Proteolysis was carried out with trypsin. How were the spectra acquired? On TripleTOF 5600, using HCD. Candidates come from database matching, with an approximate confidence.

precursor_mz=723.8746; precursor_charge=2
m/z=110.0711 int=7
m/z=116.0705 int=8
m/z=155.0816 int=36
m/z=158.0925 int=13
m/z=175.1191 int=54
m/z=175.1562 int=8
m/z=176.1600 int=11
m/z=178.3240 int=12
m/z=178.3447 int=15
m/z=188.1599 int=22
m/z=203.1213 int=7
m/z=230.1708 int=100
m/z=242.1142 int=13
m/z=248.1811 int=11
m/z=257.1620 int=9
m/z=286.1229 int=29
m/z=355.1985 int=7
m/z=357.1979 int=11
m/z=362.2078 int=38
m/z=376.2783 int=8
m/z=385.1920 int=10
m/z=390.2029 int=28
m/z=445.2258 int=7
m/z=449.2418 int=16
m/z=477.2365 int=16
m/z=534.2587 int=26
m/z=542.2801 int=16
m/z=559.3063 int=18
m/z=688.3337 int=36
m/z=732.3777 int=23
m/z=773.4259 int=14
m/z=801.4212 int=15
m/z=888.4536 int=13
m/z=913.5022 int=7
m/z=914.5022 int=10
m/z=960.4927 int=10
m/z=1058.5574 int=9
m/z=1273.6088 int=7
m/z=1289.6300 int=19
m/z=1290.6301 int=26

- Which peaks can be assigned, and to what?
  155.0816 int. GP; 158.0925 y1-NH3; 175.1191 y1; 230.1708 whole tag; 242.1142 int. SGP; 257.1620 y2-NH3; 286.1229 int. PGM; 355.1985 int. PGLS; 362.2078 a1; 385.1920 int. PGMV; 390.2029 b1; 445.2258 y4-NH3; 449.2418 a2; 477.2365 b2; 534.2587 b3; 542.2801 y5-NH3; 559.3063 y5; 688.3337 b5; 773.4259 a6; 801.4212 b6; 888.4536 b7; 913.5022 y9

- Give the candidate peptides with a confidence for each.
  * (+229.16)-C(+57.02)SGPGLSPGMVR: 0.99

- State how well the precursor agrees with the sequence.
  From the calculated m/z, 723.8734, an error of +1.7 ppm follows.